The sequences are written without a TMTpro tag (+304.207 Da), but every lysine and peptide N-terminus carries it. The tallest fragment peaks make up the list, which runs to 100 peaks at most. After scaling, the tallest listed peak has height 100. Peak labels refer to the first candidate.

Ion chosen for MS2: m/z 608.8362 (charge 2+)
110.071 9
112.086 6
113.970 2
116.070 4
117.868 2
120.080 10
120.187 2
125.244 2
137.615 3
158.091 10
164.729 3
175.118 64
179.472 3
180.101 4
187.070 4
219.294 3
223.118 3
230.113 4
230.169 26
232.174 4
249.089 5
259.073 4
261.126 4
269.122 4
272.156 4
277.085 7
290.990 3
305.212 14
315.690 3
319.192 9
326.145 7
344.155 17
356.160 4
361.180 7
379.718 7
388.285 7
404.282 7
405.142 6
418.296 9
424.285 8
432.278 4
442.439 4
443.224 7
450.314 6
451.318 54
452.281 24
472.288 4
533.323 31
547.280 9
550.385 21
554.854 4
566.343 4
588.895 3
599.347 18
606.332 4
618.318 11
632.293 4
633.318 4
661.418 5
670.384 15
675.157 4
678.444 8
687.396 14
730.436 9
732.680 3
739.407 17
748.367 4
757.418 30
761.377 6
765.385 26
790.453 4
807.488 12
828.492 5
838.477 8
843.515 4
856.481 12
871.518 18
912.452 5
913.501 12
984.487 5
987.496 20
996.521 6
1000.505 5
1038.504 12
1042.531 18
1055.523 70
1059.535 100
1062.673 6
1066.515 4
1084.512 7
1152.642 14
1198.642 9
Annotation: 175.118 y1 +R, 361.180 y3 +GE, 547.280 y5 +SV, 618.318 y6 +A, 765.385 y7 +F, 452.281 b1 +F, 599.347 b2 +F, 670.384 b3 +A, 757.418 b4 +S, 856.481 b5 +V, 913.501 b6 +G, 158.091 y1-NH3, 344.155 y3-NH3, 443.224 y4-NH3, 739.407 b4-H2O, 838.477 b5-H2O, 424.285 a1, 828.492 a5, 112.086 Imm-R-NH3, 120.080 Imm-F, 305.212 tag ion
Assignment: FFASVGER, very high
Modified residues: only the fixed ones
Formula: C50[13C]7H86N12[15N]2O15
Calculated monoisotopic mass: 1215.6573 Da
Share of listed intensity explained: 32%
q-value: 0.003
Protein: Dysferlin (Dysf, Q9ESD7)
Protein's organism: Mus musculus
Order not shown by the fragments: none

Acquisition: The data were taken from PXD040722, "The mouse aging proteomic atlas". This one is from Mus musculus. Recorded for this sample: strain: C57BL/6J; genotype: wild type; mixed in run: ages 6, 15, 24 and 30 months. Protease used: trypsin. Spectra were acquired on Orbitrap Fusion Lumos.